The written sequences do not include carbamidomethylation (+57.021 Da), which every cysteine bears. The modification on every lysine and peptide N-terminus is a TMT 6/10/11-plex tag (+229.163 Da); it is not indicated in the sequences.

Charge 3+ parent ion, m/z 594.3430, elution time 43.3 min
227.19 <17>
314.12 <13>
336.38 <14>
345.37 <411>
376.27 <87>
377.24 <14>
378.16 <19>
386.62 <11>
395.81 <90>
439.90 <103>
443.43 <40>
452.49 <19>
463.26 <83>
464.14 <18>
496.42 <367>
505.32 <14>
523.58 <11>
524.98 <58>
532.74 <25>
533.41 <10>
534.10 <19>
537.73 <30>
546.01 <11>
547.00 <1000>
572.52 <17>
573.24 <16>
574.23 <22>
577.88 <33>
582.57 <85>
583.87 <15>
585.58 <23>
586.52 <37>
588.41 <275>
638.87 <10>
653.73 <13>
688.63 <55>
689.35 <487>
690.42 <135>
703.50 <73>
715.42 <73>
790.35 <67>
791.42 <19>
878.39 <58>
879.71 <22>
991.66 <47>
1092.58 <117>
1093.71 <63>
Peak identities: y1 +K = 376.27, y2 +S = 463.26, y4 +PE = 689.35, y4++ = 345.37, y5 +T = 790.35, y5++ = 395.81, b5 = 715.42, b6 +Y = 878.39, b6++ = 439.90, b7 +L = 991.66, b7++ = 496.42, b8 +T = 1092.58, b8++ = 547.00, b11++ +PES = 703.50, y6-H2O++ = 443.43, y7-H2O++ = 524.98, b8-H2O++ = 537.73, b9-H2O++ = 586.52, y1 13C = 377.24, y2 13C = 464.14, y4 13C = 690.42, y5 13C = 791.42, b8 13C = 1093.71
Call: DTVAVYLTPESK (99%)
Modifications: only the fixed ones
Elemental formula: C75[13C]8H135N15[15N]2O25
Calculated mass: 1780.0024 Da
Matched intensity: 82%
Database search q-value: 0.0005
Protein match: Exocyst complex component 2 (EXOC2, Q96KP1)
Protein positions: 863-874
Taxon: Homo sapiens
Neutral mass: 1780.007 Da
Order taken from the database: D1-V5, P9-E10

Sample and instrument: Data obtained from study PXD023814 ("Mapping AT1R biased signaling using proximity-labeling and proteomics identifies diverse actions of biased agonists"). Derived from Homo sapiens. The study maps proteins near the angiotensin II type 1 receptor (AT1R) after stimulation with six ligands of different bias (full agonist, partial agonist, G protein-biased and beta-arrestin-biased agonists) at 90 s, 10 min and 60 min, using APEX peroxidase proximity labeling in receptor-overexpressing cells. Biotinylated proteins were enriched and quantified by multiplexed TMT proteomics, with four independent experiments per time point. Peptides were produced with trypsin as the protease. MS2 fragmentation method: CID. Fragment tolerance: 0.5 m/z.